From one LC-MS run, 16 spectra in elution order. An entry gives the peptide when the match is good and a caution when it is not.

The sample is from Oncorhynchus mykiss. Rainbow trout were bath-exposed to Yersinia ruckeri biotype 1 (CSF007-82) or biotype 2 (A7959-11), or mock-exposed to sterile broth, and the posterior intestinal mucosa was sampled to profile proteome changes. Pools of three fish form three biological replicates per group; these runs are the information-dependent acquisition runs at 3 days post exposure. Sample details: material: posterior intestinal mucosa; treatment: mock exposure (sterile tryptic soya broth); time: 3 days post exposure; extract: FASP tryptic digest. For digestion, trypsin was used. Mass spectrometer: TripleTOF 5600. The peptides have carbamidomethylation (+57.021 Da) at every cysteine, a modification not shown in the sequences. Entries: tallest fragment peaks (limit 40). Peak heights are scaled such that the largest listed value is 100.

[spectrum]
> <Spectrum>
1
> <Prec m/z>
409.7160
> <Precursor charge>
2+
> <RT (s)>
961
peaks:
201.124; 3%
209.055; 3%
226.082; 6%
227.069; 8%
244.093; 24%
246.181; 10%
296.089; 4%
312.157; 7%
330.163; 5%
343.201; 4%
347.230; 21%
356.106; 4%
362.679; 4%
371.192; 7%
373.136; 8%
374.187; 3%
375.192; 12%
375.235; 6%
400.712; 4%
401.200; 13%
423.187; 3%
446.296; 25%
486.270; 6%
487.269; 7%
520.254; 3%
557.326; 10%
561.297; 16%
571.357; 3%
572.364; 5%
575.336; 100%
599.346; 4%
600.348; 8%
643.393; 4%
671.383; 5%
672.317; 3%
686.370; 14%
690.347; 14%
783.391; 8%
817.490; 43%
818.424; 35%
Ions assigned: 246.181 (y2), 347.230 (y3), 446.296 (y4), 575.336 (y5), 244.093 (b2), 373.136 (b3), 672.317 (b6), 557.326 (y5-H2O), 686.370 (y6-NH3), 343.201 (y6-H2O++), 226.082 (b2-H2O), 227.069 (b2-NH3), 356.106 (b3-NH3), 400.712 (parent-H2O++), 401.200 (parent-NH3++), 818.424 (parent), 201.124 (internal-VT), 312.157 (internal-EVT-H2O), 330.163 (internal-EVT)
Top candidate: DQEVTVK
ID confidence: fairly confident, 85%
Other contenders: none found

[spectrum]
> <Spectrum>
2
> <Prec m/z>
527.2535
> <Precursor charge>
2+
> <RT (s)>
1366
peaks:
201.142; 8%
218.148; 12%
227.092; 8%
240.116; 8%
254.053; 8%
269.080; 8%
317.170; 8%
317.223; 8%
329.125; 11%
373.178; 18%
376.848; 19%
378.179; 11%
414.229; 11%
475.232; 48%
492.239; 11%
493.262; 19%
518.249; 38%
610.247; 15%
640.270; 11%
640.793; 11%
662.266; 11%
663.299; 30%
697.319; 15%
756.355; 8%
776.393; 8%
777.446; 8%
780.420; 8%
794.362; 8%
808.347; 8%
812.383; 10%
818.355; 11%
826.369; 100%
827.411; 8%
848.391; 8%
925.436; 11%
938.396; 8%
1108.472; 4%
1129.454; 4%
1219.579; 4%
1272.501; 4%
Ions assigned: 218.148 (y2), 378.179 (y3), 475.232 (y4), 663.299 (y6), 826.369 (y7), 925.436 (y8), 818.355 (b7-H2O), 518.249 (parent-H2O++), 329.125 (internal-PCA)
Top candidate: QVYSTPCAK
ID confidence: fairly confident, 95%
Other contenders: none found

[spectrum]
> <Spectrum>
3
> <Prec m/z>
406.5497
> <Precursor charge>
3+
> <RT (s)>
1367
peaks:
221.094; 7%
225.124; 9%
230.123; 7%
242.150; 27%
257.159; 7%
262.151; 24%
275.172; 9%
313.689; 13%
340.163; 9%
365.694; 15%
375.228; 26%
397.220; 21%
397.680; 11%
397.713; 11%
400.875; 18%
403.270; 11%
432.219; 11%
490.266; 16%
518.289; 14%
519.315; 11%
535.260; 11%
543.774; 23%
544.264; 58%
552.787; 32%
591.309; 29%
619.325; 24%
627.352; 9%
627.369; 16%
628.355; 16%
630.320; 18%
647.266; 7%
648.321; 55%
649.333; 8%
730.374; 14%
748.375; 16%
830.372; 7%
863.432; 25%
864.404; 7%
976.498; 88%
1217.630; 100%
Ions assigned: 275.172 (y2), 403.270 (y3), 518.289 (y4), 748.375 (y6), 976.498 (y8), 552.787 (y9++), 242.150 (b2), 257.159 (y2-H2O), 730.374 (y6-H2O), 365.694 (y6-H2O++), 543.774 (y9-H2O++), 544.264 (y9-NH3++), 225.124 (b2-NH3), 400.875 (parent-NH3+++)
Top candidate: LQLDETDKQK
ID confidence: fairly confident, 95%
Other contenders: none found

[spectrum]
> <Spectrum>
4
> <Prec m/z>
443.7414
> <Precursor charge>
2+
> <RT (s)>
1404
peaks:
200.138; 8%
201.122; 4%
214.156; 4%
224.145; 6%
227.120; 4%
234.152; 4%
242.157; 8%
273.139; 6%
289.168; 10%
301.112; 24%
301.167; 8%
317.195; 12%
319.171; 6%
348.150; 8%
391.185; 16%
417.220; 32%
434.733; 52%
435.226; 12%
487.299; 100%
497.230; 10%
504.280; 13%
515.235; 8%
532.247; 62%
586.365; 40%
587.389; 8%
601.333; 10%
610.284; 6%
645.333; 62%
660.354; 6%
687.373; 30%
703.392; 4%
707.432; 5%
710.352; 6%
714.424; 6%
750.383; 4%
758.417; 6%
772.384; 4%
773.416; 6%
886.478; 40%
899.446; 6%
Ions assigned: 317.195 (y3), 487.299 (y5), 586.365 (y6), 714.424 (y7), 301.112 (b3), 434.733 (parent-H2O++), 435.226 (parent-NH3++), 886.478 (parent)
Top candidate: GDQVGIAAR
ID confidence: leaning, 70%
Other contenders: none found

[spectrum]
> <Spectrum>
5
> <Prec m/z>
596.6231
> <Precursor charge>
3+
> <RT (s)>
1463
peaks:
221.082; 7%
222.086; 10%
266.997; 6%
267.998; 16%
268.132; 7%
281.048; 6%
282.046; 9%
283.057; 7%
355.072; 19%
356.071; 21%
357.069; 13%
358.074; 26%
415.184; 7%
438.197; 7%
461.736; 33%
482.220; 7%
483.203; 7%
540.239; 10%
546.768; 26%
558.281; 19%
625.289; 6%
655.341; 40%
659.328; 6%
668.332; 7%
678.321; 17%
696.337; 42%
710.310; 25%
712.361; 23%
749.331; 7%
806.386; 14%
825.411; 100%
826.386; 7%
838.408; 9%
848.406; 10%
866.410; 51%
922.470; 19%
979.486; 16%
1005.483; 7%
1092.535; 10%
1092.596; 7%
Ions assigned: nothing assigned
Top candidate: no peptide assigned

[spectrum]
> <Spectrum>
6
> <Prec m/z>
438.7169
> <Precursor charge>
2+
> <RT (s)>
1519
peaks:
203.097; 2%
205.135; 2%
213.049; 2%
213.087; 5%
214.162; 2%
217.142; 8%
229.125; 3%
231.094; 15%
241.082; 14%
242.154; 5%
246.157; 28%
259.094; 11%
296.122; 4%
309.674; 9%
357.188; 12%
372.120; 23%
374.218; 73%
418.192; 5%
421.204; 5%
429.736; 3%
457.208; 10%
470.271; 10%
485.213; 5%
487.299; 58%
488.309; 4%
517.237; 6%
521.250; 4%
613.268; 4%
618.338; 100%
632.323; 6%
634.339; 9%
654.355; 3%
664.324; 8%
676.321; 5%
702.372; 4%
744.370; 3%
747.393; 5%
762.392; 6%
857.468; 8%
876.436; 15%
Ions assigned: 246.157 (y2), 374.218 (y3), 487.299 (y4), 618.338 (y5), 309.674 (y5++), 747.393 (y6), 259.094 (b2), 229.125 (y2-NH3), 357.188 (y3-NH3), 470.271 (y4-NH3), 241.082 (b2-H2O), 372.120 (b3-H2O), 485.213 (b4-H2O), 613.268 (b5-H2O), 231.094 (a2)
Top candidate: EEMLQAR
ID confidence: fairly confident, 95%
Other contenders: none found
Protein's organism: Oncorhynchus mykiss

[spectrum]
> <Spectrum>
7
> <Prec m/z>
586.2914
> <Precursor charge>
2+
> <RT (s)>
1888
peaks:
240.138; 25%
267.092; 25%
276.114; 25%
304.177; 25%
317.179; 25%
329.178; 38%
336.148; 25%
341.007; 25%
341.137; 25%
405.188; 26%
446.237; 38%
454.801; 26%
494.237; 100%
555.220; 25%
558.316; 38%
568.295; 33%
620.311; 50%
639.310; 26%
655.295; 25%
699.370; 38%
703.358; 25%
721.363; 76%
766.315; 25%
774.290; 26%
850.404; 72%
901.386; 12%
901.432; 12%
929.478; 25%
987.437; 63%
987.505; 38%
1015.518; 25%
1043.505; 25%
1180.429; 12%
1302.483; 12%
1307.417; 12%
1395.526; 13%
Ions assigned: nothing assigned
Top candidate: not identified

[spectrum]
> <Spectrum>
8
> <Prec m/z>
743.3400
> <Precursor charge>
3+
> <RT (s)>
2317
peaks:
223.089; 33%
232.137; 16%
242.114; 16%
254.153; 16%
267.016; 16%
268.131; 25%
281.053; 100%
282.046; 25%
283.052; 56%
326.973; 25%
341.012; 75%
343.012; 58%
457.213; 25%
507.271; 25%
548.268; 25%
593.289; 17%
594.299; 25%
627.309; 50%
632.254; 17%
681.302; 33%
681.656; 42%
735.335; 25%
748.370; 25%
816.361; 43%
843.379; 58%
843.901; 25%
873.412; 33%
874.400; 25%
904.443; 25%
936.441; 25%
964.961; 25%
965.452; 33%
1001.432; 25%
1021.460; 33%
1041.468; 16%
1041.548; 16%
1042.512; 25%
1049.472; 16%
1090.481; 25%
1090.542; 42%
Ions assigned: nothing assigned
Top candidate: unknown

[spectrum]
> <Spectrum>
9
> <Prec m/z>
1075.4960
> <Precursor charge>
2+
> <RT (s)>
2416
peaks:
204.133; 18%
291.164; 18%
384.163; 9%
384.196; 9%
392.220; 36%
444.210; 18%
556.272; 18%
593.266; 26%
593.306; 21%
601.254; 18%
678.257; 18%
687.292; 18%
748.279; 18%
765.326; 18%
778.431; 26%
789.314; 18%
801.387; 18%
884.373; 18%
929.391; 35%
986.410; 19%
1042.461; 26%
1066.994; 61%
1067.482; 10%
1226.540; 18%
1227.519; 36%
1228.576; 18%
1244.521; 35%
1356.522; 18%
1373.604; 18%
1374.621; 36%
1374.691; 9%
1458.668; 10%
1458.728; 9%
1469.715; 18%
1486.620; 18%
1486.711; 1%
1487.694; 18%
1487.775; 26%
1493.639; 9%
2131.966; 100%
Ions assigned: 204.133 (y2), 291.164 (y3), 392.220 (y4), 929.391 (b8), 1042.461 (b9), 1244.521 (b11), 1373.604 (b12), 687.292 (b12++), 1226.540 (b11-H2O), 1227.519 (b11-NH3), 1356.522 (b12-NH3), 1066.994 (parent-NH3++)
Top candidate: QAEAERDELSDELASNTSGK
ID confidence: fairly confident, 90%
Other contenders: none found

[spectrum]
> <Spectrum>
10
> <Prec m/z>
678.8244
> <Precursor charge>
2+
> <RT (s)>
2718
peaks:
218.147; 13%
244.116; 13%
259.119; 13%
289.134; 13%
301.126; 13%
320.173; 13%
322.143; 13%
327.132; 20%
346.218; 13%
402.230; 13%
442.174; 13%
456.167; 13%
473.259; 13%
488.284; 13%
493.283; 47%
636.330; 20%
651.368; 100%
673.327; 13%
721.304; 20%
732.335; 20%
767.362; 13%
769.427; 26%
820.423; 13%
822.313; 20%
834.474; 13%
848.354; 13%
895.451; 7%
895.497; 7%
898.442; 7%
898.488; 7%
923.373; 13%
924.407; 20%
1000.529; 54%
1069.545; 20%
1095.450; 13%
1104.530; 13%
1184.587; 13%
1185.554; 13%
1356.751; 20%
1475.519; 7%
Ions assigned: 218.147 (y2), 493.283 (y4), 769.427 (y6), 1069.545 (y9), 327.132 (b4-H2O)
Top candidate: ATDGNEYLFQAK
ID confidence: leaning, 65%
Other contenders: none found

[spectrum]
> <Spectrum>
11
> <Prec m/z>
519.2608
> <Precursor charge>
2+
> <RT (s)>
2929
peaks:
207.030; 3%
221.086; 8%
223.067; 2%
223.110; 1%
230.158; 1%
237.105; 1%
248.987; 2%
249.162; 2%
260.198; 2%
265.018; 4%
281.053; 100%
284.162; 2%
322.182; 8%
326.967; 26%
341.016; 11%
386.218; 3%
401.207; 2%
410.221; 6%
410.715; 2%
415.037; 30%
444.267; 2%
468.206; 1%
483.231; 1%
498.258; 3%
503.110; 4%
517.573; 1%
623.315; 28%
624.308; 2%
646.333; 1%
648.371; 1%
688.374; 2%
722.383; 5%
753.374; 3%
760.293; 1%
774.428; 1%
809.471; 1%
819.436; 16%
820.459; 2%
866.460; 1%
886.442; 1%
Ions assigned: 623.315 (y5), 722.383 (y6), 819.436 (y7), 410.221 (y7++), 284.162 (internal-SPV), 498.258 (internal-PVSVD)
Top candidate: MSPVSVDFR
ID confidence: leaning, 80%
Other contenders: none found

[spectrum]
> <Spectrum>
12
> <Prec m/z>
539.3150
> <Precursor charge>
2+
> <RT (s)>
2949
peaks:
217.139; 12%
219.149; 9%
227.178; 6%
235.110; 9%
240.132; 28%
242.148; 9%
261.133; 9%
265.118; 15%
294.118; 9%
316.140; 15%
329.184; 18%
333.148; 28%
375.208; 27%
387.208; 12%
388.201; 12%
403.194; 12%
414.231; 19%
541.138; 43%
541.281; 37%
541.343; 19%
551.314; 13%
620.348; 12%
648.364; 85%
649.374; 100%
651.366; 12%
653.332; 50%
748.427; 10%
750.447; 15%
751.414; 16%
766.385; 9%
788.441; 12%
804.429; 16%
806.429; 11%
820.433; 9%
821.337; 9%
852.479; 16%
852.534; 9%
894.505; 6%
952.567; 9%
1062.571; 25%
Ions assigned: nothing assigned
Top candidate: unassigned

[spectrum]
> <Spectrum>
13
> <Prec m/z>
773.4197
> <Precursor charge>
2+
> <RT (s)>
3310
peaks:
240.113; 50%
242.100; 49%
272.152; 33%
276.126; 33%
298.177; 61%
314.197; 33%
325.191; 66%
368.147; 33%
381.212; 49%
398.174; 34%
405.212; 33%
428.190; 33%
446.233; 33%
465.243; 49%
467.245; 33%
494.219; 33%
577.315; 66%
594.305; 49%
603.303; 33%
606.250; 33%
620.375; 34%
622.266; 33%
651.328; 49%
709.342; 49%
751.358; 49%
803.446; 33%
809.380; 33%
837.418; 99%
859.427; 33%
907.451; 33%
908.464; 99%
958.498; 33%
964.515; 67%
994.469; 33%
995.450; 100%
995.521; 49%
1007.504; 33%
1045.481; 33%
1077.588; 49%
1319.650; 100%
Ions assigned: 709.342 (y6), 837.418 (y7), 908.464 (y8), 603.303 (y11++), 1319.650 (y13), 405.212 (y3-NH3), 594.305 (y11-H2O++), 651.328 (y13-H2O++), 620.375 (b7-H2O)
Top candidate: LLGGPLSAQDTAFQK
ID confidence: leaning, 80%
Other contenders: none found

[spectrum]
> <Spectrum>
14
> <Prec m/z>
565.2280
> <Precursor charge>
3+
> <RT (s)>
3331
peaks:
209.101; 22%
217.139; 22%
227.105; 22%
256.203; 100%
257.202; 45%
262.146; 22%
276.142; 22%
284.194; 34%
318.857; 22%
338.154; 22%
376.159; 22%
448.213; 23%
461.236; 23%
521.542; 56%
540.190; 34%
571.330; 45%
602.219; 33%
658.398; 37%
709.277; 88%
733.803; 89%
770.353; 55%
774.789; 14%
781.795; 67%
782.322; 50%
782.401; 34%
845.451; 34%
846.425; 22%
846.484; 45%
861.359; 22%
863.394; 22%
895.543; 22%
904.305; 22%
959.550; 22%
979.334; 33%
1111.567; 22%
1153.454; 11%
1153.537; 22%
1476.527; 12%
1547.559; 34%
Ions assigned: nothing assigned
Top candidate: no peptide assigned

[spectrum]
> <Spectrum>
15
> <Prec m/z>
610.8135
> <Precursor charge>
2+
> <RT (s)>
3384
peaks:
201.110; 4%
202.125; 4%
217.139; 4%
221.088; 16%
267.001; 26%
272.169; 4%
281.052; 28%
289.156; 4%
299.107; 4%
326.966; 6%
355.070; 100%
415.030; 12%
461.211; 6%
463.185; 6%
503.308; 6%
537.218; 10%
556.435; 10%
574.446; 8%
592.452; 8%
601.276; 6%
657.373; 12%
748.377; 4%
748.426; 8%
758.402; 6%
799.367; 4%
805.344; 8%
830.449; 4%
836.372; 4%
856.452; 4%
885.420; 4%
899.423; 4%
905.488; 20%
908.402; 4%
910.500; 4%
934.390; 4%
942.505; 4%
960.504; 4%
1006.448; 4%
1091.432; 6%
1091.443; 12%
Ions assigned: nothing assigned
Top candidate: none found

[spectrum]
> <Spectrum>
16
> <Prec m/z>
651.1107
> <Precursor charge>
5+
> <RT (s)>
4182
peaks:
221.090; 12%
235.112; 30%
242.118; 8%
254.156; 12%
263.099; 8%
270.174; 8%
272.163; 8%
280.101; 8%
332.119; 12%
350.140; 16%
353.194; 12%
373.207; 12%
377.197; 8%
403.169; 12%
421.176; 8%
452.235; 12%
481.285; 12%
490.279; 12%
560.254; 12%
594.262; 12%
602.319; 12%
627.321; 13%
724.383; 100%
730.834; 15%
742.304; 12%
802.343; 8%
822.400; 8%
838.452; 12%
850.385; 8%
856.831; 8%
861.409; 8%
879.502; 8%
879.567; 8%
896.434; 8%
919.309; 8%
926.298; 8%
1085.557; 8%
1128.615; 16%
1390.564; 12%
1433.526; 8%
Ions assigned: nothing assigned
Top candidate: no peptide assigned